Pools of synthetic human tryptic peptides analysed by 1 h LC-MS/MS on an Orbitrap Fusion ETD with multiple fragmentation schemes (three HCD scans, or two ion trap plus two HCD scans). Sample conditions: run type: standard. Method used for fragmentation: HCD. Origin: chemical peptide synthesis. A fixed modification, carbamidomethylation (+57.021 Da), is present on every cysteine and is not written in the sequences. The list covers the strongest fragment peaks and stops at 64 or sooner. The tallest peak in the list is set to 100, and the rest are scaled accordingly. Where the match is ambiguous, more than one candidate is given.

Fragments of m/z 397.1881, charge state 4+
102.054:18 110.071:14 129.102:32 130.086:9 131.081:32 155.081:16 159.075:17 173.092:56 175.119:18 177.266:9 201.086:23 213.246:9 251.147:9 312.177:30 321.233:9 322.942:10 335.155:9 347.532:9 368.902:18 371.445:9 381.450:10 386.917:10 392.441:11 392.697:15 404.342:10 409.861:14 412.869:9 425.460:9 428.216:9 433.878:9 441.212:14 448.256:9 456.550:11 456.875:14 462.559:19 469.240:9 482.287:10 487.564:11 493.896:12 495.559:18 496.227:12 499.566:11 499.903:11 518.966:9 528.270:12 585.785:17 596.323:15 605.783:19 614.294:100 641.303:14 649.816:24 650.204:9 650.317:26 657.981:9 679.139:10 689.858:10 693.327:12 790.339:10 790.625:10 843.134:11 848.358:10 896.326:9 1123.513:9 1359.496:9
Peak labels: 102.054 imm(E) | 110.071 imm(H) | 131.081 int. SA-CO | 159.075 int. SA | 173.092 a2 | 175.119 y1 | 201.086 b2 | 312.177 y2 | 335.155 b7-H2O²⁺ | 409.861 y11³⁺ | 441.212 y8-H2O²⁺ | 462.559 y13³⁺ | 482.287 y4 | 528.270 y9²⁺ | 585.785 y10²⁺ | 596.323 y5 | 605.783 y11-NH3²⁺ | 614.294 y11²⁺ | 641.303 y12-NH3²⁺ | 649.816 y12²⁺ | 650.317 y12²⁺ 13C | 693.327 y13²⁺
First choice: AESAGDRSTDNGLHR
Posterior probability: 0.99
Competing matches: none
Formula: C61H100N24O26; Theoretical neutral mass: 1584.7241 Da; Precursor error: -0.5 ppm; Share of listed intensity explained: 53%; Measured neutral mass: 1584.723 Da; Order taken from the database: A1-E2, R7-D10, G12-L13